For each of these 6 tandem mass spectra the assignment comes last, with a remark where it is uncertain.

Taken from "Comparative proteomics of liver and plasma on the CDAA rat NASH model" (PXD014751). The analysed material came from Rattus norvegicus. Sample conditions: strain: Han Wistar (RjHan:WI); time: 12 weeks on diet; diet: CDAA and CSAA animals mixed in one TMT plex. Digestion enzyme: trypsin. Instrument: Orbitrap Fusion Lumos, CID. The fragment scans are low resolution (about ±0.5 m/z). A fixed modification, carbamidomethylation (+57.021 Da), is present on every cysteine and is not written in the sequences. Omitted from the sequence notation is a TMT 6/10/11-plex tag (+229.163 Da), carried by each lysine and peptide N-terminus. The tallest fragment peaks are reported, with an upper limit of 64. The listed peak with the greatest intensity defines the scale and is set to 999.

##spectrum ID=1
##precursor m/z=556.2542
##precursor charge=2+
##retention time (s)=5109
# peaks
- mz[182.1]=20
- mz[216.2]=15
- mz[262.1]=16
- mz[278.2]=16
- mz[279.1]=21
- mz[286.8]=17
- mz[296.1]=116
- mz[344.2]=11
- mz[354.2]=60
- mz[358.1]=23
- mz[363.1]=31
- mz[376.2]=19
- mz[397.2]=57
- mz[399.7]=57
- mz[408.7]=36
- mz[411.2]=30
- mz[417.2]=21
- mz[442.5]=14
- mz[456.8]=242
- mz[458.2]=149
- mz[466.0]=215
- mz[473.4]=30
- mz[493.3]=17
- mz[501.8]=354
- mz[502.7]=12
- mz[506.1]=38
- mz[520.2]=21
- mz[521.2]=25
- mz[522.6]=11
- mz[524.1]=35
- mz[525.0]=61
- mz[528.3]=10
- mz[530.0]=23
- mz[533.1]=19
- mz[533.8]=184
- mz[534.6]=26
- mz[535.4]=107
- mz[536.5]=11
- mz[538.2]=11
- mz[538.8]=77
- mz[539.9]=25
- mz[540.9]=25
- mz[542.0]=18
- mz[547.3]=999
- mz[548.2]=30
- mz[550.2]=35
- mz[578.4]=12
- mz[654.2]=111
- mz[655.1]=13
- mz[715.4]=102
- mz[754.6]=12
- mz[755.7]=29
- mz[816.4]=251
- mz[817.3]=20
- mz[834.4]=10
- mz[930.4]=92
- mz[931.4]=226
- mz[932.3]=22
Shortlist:
#1 NNPCTNY | 0.95
Monoisotopic mass: 1110.4967 Da | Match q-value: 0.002 | Specificity: one end was not made by the enzyme
Fragment assignments:
| m/z | ion |
|---|---|
| 182.1 | y1 |
| 296.1 | y2 |
| 397.2 | y3 |
| 654.2 | y5 |
| 458.2 | b2 |
| 715.4 | b4 |
| 816.4 | b5 |
| 930.4 | b6 |
| 279.1 | y2-NH3 |
| 547.3 | p-H2O²⁺ |
| 655.1 | y5 isotope |
| 817.3 | b5 isotope |

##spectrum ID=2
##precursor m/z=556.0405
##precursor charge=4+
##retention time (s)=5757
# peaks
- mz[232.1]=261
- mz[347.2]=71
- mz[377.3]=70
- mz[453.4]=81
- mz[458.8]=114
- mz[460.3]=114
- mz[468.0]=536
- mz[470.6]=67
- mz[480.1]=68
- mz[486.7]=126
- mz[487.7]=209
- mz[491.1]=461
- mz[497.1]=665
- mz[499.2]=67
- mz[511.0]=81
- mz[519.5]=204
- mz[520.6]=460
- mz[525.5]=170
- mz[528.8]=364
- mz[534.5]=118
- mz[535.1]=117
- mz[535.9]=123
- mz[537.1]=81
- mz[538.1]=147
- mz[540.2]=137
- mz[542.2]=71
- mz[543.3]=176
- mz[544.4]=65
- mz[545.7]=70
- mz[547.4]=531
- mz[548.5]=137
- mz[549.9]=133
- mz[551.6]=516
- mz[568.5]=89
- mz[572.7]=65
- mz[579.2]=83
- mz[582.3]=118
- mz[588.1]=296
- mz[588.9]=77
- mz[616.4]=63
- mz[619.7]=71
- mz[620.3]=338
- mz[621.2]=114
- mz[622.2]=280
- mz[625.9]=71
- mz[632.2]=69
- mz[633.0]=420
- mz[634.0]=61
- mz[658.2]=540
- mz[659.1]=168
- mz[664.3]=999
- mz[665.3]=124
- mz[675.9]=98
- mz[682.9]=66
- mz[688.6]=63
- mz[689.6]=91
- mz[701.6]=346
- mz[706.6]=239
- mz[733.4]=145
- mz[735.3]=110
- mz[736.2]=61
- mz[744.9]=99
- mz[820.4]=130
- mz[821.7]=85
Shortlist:
#1 QKQEYEHSICIN(deam)GR | 0.98
Monoisotopic mass: 2220.1363 Da | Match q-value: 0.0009
Fragment assignments:
| m/z | ion |
|---|---|
| 232.1 | y2 |
| 347.2 | y3 |
| 460.3 | y4 |
| 620.3 | y5 |
| 733.4 | y6 |
| 820.4 | y7 |
| 622.2 | y13³⁺ |
| 568.5 | b5²⁺ |
| 633.0 | b6²⁺ |
| 701.6 | b7²⁺ |
| 468.0 | b7³⁺ |
| 664.3 | b12³⁺ |
| 744.9 | b8²⁺ or y12-H2O²⁺ |
| 551.6 | p-H2O⁴⁺ |
| 621.2 | y5 isotope |

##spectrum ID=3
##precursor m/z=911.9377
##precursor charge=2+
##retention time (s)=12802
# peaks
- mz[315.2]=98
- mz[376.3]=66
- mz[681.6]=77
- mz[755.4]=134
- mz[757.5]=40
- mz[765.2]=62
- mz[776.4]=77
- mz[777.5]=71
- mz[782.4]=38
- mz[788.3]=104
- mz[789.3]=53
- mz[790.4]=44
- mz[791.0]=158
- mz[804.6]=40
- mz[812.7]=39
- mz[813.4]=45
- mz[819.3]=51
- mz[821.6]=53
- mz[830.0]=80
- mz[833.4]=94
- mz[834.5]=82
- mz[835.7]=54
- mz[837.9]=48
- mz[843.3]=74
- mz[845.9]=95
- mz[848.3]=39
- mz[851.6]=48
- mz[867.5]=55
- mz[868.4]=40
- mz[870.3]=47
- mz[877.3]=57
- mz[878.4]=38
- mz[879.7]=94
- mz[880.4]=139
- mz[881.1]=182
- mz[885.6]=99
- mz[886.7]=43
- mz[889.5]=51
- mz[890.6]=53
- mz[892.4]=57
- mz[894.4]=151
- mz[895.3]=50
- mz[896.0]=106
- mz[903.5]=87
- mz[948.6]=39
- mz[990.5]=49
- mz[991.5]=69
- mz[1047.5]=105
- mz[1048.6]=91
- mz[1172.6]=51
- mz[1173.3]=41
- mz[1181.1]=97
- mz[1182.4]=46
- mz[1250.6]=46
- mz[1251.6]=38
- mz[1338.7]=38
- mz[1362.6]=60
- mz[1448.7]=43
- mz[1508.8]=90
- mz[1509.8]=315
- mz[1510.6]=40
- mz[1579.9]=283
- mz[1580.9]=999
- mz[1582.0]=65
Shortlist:
#1 DM(ox)DLIDVNEAFAPQ | 0.50
Fragment assignments:
| m/z | ion |
|---|---|
| 315.2 | y3 |
| 776.4 | y7 |
| 990.5 | y9 |
| 833.4 | b5 |
| 948.6 | b6 |
| 1047.5 | b7 |
| 1508.8 | b11 |
| 1579.9 | b12 |

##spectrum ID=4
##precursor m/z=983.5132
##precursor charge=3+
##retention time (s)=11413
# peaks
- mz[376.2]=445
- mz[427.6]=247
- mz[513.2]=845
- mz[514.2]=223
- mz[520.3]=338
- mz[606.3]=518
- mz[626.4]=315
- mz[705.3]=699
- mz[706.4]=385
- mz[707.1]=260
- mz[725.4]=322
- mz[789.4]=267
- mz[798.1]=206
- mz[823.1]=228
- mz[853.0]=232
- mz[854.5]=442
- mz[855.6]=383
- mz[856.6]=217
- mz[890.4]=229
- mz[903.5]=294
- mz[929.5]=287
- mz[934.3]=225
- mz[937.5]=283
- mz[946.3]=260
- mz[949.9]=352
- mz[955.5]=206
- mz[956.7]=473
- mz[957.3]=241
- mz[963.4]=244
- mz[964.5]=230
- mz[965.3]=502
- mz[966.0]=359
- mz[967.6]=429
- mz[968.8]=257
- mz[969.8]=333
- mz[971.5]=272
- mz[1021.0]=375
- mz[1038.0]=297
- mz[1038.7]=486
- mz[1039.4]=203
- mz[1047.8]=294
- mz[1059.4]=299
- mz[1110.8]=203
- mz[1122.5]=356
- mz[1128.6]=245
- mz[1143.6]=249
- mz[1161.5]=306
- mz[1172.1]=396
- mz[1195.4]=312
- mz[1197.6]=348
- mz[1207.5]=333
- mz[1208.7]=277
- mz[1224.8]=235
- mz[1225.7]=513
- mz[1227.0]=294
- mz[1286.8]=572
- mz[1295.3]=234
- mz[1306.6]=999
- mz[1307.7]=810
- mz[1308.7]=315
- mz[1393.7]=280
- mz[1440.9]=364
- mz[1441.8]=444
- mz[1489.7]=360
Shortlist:
#1 AYAAVEEDEVSLSEGEAIEVIHK picked at isotope +2 | 0.99
Monoisotopic mass: 2945.5275 Da | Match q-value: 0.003
Fragment assignments:
| m/z | ion |
|---|---|
| 376.2 | y1 |
| 513.2 | y2 |
| 626.4 | y3 |
| 725.4 | y4 |
| 854.5 | y5 |
| 967.6 | y6 |
| 1038.7 | y7 |
| 1224.8 | y9 |
| 1440.9 | y11 |
| 606.3 | b4 |
| 963.4 | b7 |
| 1207.5 | b9 |
| 1306.6 | b10 |
| 1393.7 | b11 |
| 890.4 | b15²⁺ |
| 1161.5 | b20²⁺ |
| 853.0 | b14-H2O²⁺ |
| 1038.0 | b18-H2O²⁺ |
| 705.3 | b5 or y17³⁺ |
| 514.2 | y2 isotope |
| 1208.7 | b9 isotope |
| 1307.7 | b10 isotope |

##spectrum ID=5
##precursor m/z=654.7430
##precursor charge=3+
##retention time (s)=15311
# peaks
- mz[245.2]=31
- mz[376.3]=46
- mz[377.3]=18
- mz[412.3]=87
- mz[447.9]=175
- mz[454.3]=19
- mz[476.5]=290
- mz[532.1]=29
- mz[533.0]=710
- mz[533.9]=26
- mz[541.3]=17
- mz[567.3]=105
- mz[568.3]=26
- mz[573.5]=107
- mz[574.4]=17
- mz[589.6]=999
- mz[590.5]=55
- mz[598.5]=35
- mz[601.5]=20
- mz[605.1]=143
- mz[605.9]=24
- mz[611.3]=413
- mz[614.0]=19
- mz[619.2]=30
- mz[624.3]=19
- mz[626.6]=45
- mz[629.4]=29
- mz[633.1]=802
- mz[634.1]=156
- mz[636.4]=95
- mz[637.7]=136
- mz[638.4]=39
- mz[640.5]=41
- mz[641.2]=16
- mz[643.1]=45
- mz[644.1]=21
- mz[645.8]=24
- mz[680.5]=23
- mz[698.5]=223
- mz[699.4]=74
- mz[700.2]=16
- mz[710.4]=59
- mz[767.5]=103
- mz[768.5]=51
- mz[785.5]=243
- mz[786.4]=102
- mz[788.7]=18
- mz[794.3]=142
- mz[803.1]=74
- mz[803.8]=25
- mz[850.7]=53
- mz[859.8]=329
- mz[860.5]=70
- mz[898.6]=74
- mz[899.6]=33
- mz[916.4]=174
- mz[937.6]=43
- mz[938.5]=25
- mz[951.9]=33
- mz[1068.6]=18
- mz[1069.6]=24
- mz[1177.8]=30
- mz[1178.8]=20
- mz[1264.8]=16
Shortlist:
#1 ALAPQLAGLLSPGSVLLL | 0.90
Monoisotopic mass: 1961.2128 Da | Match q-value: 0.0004 | Specificity: one end was not made by the enzyme
Fragment assignments:
| m/z | ion |
|---|---|
| 245.2 | y2 |
| 601.5 | y6 |
| 698.5 | y7 |
| 785.5 | y8 |
| 898.6 | y9 |
| 710.4 | b5 |
| 412.3 | b6²⁺ |
| 447.9 | b7²⁺ |
| 476.5 | b8²⁺ |
| 533.0 | b9²⁺ |
| 1177.8 | b10 |
| 589.6 | b10²⁺ |
| 1264.8 | b11 |
| 633.1 | b11²⁺ |
| 803.1 | b15²⁺ |
| 859.8 | b16²⁺ |
| 916.4 | b17²⁺ |
| 680.5 | y7-H2O |
| 767.5 | y8-H2O |
| 794.3 | b15-H2O²⁺ |
| 850.7 | b16-H2O²⁺ |
| 699.4 | y7 isotope |
| 768.5 | y8-H2O isotope |
| 786.4 | y8 isotope |
| 899.6 | y9 isotope |
| 1178.8 | b10 isotope |

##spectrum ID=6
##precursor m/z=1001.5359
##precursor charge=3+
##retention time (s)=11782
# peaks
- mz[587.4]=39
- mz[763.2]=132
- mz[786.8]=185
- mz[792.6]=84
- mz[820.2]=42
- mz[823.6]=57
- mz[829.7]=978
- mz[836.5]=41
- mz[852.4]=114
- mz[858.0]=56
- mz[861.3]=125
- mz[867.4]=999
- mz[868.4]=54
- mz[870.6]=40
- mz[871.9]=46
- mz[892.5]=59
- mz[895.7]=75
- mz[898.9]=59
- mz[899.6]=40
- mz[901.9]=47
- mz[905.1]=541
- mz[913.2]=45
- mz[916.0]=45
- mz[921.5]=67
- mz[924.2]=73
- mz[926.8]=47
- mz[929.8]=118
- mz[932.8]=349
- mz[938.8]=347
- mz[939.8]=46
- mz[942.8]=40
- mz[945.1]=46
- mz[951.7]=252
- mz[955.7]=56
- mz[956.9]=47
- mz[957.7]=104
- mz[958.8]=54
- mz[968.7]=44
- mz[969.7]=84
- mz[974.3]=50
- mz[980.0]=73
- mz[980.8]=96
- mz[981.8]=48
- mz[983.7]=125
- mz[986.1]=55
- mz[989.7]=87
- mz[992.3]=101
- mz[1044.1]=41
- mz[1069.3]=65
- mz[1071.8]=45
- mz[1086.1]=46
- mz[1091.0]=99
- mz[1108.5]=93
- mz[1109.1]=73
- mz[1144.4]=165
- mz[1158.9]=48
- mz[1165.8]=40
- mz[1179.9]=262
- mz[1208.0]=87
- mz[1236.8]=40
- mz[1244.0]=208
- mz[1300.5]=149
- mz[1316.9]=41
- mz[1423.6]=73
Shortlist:
#1 SYPAHTEEDKQIQTEAAQLLTGL picked at isotope +1 | 0.40
Fragment assignments:
| m/z | ion |
|---|---|
| 871.9 | y14²⁺ |
| 1044.1 | b14²⁺ |
| 1108.5 | b15²⁺ |
| 763.2 | b16³⁺ |
| 1179.9 | b17²⁺ |
| 786.8 | b17³⁺ |
| 1244.0 | b18²⁺ |
| 829.7 | b18³⁺ |
| 1300.5 | b19²⁺ |
| 867.4 | b19³⁺ |
| 905.1 | b20³⁺ |
| 938.8 | b21³⁺ |
| 957.7 | b22³⁺ |
| 929.8 | y15²⁺ or b12²⁺ |
| 1144.4 | b8 or y11 |